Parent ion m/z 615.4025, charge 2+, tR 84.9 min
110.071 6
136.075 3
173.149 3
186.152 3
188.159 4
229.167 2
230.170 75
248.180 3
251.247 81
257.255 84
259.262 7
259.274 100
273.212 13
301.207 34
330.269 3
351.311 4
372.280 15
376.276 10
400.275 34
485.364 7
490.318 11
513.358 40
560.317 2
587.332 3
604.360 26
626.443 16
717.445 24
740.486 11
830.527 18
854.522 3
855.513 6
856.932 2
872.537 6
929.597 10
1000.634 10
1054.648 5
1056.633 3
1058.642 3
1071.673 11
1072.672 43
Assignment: [+229.1629]-AVIINNK[+229.1629]
ID confidence: 95%
Not ruled out: -
Chemical formula: C50[13C]8H102N12[15N]2O14 | Monoisotopic mass: 1228.7909 Da | Bond coverage: 6 of 6 | Residues the ladder does not order: none
Peak annotations: 376.276 (y_1), 490.318 (y_2), 604.360 (y_3), 717.445 (y_4), 830.527 (y_5), 929.597 (y_6), 301.207 (b_1), 400.275 (b_2), 513.358 (b_3), 626.443 (b_4), 740.486 (b_5), 854.522 (b_6), 587.332 (y_3-NH3), 273.212 (a_1), 372.280 (a_2), 485.364 (a_3), 230.170 (whole tag)

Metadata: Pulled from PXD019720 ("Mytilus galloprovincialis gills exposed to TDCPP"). The origin of the sample is Mytilus galloprovincialis. Conditions of this sample: run type: fraction series; material: gills; mixed conditions: control, solvent control (acetone) and TDCPP 10 µg/L at 7 and 28 days; extract: high pH reversed-phase peptide fraction; fraction: fraction 7. Digestion of the proteins employed trypsin. What were the spectra measured on? LTQ Orbitrap Elite.